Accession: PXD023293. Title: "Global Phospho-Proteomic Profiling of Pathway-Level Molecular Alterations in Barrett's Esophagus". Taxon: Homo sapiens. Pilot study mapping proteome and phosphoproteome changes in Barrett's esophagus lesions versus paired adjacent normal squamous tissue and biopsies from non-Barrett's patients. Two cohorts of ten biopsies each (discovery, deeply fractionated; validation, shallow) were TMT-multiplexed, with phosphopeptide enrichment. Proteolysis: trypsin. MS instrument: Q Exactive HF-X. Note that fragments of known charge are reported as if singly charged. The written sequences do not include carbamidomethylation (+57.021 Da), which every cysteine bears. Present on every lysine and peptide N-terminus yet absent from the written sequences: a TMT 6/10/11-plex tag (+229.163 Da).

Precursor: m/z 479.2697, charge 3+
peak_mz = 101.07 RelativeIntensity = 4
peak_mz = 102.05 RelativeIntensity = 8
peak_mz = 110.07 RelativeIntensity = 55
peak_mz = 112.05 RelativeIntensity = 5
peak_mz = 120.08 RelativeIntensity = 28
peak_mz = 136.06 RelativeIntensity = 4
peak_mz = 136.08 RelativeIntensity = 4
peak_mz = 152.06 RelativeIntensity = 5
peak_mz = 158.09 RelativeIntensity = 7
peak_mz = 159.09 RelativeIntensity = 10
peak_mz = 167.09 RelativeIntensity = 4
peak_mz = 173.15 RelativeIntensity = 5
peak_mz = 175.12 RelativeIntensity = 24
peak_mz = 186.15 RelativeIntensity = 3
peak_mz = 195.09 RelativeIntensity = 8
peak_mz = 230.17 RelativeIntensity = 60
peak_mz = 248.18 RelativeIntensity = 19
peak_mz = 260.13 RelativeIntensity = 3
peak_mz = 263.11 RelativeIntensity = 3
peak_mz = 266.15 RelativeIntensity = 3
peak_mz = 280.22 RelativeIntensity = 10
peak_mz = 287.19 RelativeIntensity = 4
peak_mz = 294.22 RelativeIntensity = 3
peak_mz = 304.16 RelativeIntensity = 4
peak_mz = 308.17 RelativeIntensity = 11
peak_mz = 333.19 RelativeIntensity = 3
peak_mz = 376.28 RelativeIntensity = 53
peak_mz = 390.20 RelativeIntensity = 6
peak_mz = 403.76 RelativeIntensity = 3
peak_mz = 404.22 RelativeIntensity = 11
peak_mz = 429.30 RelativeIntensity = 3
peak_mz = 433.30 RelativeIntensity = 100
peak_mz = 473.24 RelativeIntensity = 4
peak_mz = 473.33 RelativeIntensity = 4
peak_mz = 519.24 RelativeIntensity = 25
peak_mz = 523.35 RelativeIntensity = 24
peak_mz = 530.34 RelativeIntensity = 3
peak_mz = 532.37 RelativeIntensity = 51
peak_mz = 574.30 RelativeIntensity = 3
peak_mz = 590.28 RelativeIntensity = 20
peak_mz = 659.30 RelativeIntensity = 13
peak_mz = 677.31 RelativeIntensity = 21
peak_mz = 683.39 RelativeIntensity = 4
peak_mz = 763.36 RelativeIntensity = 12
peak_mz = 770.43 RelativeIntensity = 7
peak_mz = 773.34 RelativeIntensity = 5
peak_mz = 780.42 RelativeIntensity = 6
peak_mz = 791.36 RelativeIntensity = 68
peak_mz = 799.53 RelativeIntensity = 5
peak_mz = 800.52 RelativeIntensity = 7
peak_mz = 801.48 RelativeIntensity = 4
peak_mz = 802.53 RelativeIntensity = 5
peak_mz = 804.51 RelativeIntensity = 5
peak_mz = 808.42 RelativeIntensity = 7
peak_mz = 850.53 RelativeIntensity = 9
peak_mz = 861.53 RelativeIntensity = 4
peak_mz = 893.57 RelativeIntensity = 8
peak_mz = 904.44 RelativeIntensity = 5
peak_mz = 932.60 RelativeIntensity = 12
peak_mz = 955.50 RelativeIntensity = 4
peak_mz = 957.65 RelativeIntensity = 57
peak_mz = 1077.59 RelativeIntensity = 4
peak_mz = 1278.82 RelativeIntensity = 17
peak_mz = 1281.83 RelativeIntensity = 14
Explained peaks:
433.30  y2+
791.36  b5+
230.17  intact tag
376.28  y1+
532.37  y3+
519.24  b2+
677.31  b4+
590.28  b3+
659.30  b4-H2O+
763.36  a5+
102.05  immonium E
390.20  b1+
773.34  b5-H2O+
904.44  b6+
Possible identities:
1) CEASNIVGK (99%)
Modifications: only the fixed ones; Chemical formula: C55[13C]8H108N14[15N]2O19S; Error: -2.3 ppm; Backbone bonds with an ion: 8 of 8; From protein: Cell adhesion molecule 1 (CADM1, Q9BY67); Protein positions: 313-321; Organism: Homo sapiens; Stretches of unproven order: none